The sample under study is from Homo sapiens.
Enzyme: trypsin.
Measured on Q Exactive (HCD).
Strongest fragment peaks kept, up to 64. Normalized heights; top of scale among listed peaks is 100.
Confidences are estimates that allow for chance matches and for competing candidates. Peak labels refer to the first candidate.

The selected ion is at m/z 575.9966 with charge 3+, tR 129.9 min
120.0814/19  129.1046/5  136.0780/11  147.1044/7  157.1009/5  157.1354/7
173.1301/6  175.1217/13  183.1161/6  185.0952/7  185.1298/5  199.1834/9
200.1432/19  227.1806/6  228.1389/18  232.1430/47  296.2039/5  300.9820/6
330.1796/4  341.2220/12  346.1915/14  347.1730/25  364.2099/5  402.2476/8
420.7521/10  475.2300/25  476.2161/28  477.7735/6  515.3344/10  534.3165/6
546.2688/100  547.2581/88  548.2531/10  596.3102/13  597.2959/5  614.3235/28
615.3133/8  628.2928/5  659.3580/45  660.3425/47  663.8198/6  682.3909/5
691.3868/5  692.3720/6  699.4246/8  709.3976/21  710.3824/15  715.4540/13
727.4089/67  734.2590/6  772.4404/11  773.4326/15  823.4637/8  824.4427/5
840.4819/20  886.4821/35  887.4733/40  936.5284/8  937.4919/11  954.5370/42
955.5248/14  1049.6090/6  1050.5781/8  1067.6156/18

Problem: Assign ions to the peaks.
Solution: y1+ at 175.1217, y2+ at 232.1430, y3+ at 346.1915, y4+ at 475.2300, y5+ at 546.2688, y6+ at 659.3580, y6++ at 330.1796, y7+ at 772.4404, y8+ at 886.4821, b2+ at 185.0952, b6+ at 614.3235, b7+ at 727.4089, b8+ at 840.4819, b9+ at 954.5370, b10+ at 1067.6156, b6-H2O+ at 596.3102, b6-NH3+ at 597.2959, b7-H2O+ at 709.3976, b7-NH3+ at 710.3824, b8-NH3+ at 823.4637, b9-H2O+ at 936.5284, b9-NH3+ at 937.4919, b10-H2O+ at 1049.6090, b10-NH3+ at 1050.5781, a2+ at 157.1009, internal LA-CO at 157.1354, internal LA at 185.1298, internal NL-CO at 200.1432, internal NL at 228.1389, internal NLI at 341.2220

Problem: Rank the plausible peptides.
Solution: SPLTTNLINLLAENGR (very high)

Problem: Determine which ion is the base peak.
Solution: You are looking at y5+ at m/z 546.2688, which corresponds to the last 5 residues (AENGR), charge 1+.

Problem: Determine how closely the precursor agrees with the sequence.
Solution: Calculation gives m/z 575.9880, hence an error of +15.0 ppm.

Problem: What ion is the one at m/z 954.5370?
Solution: The peak at m/z 954.5370 is assigned to b9+, which represents the first 9 residues (SPLTTNLIN), charge 1+.